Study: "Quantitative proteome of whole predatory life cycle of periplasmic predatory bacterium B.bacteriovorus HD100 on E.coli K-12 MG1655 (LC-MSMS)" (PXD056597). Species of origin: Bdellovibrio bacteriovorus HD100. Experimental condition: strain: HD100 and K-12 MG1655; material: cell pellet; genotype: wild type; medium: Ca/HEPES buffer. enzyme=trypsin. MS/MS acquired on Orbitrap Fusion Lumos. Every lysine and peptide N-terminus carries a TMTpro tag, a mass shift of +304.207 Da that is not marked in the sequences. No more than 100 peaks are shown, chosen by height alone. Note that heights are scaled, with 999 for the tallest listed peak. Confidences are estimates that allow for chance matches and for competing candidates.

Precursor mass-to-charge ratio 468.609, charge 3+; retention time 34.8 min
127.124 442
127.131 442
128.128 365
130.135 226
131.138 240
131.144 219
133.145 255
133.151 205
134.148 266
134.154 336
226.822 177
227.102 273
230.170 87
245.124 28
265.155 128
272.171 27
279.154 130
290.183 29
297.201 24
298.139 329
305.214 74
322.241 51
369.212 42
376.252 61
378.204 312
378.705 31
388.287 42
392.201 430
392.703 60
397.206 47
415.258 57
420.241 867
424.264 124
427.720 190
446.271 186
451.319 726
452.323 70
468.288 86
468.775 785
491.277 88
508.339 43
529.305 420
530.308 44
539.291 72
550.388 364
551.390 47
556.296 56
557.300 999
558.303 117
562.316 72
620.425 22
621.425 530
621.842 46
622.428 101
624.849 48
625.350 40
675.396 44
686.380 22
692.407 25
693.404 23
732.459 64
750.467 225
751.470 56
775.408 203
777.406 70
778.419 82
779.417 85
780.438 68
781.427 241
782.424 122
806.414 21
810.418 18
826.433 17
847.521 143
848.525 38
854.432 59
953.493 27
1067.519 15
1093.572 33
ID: DHPEAVK (firm)
PTMs: only the fixed ones | Formula: C50[13C]14H104N12[15N]4O18 | Bonds covered: 6 of 6 | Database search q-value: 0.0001 | Protein match: Uncharacterized protein (Bd1668, Q6MMG3) | Residues: 280-286 | Organism: Bdellovibrio bacteriovorus | Measured neutral mass: 1402.805 Da | Order not fixed by the main ion series: none
Fragment annotation: reporter ion 127.124, reporter ion 127.131, reporter ion 128.128, reporter ion 130.135, reporter ion 131.138, reporter ion 131.144, reporter ion 133.145, reporter ion 133.151, reporter ion 134.148, reporter ion 134.154, internal PE 227.102, b2²⁺ 279.154, internal PEA 298.139, cleaved tag 305.214, b4²⁺ 392.201, b4²⁺+i 392.703, internal PEAV 397.206, y5-H2O²⁺ 415.258, b1 420.241, y5²⁺ 424.264, b5²⁺ 427.720, y1 451.319, y1+i 452.323, a2 529.305, a2+i 530.308, b2-H2O 539.291, y2 550.388, y2+i 551.390, b2 557.300, b2+i 558.303, y3 621.425, y3+i 622.428, y4-H2O 732.459, y4 750.467, y4+i 751.470, a5 826.433, y5 847.521, y5+i 848.525, b5 854.432, b6 953.493